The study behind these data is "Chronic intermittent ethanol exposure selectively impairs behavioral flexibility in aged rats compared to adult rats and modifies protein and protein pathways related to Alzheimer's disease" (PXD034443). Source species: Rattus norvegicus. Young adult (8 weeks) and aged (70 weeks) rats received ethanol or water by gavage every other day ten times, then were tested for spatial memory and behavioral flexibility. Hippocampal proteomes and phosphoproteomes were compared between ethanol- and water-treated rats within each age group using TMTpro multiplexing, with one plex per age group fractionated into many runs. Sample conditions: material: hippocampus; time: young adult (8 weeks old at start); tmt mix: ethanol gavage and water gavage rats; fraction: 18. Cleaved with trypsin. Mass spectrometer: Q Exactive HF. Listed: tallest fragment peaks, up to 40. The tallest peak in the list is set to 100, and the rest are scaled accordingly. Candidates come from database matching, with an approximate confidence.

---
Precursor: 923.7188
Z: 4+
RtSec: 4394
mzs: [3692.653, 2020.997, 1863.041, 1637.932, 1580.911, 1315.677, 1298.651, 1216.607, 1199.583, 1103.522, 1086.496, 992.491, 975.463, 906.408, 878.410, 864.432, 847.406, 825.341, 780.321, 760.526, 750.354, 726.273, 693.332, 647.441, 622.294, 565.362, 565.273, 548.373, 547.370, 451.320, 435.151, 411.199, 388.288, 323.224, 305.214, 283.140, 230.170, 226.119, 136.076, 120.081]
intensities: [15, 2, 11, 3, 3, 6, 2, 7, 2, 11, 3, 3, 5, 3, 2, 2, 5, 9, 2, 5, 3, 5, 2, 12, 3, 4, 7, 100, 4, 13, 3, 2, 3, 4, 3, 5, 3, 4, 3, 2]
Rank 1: FGDDYQVVTTSSSGSGLQPQGPGQGPQQQLVPK(+304.21)
Match probability: 90%
Other candidates: none in contention
Mods: a TMTpro tag on K33
Calculated monoisotopic mass: 3690.8450 Da
Explained intensity: 66%
Protein match: G protein-activated inward rectifier potassium channel 1 (Kcnj3, P63251)
Protein's organism: Rattus norvegicus
Measured neutral mass: 3690.846 Da
Residues the ladder does not order: F1-D4, Y5-Q6, V8-Q18, P19-Q20, P22-Q29
Labelled peaks: 548.373: y(2)+; 451.320: y(1)+; 647.441: y(3)+; 1863.041: y(15)+; 825.341: b(7)+; 565.273: internal-PQGPGQ; 283.140: internal-PQG; 726.273: b(6)+; 760.526: y(4)+; 226.119: internal-QP; 1637.932: y(13)+; 1580.911: y(12)+; 435.151: b(4)+; 305.214: tag ion; 136.076: immonium Y; 120.081: immonium F; 411.199: internal-QPQG